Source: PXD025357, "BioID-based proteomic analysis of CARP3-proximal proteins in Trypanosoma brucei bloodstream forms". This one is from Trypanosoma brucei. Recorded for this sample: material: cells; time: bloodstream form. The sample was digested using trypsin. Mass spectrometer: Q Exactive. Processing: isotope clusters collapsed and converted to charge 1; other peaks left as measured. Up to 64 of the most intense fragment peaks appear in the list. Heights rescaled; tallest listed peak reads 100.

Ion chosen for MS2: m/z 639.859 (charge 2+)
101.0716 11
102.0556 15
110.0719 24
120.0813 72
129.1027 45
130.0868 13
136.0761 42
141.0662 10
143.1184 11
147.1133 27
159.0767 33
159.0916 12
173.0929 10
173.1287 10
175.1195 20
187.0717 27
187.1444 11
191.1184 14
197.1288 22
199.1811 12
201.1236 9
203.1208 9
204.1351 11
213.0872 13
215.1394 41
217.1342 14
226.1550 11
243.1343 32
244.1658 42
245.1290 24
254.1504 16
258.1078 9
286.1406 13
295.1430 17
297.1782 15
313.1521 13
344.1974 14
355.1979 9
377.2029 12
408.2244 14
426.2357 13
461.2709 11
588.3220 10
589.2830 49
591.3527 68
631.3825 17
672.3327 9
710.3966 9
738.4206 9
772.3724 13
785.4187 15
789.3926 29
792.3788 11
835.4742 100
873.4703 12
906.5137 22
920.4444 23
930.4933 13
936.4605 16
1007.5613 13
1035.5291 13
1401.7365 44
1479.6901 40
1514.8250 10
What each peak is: 147.1133 [y1 +K] | 591.3527 [y5] | 738.4206 [y6 +F] | 835.4742 [y7 +P] | 906.5137 [y8 +A] | 1007.5613 [y9 +T] | 159.0767 [b2 +GT] | 785.4187 [b8] | 129.1027 [y1-H2O] | 130.0868 [y1-NH3] | 141.0662 [b2-H2O] | 254.1504 [b3-H2O] | 355.1979 [b4-H2O] | 426.2357 [b5-H2O] | 244.1658 [a3] | 344.1974 [internal-PFV] | 588.3220 [internal-PFPFV] | 120.0813 [immonium F]
First choice: GTLTAPFPFVTK (99%)
Theoretical neutral mass: 1277.7020 Da
Intensity explained: 39%
Backbone bonds with an ion: 8 of 11
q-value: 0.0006
From protein: Uncharacterized protein (TB927.1.4340, Q4GYE4)
Species: Trypanosoma brucei
Observed mass: 1277.703 Da
Residues whose order the peaks leave open: G1-T2, F9-T11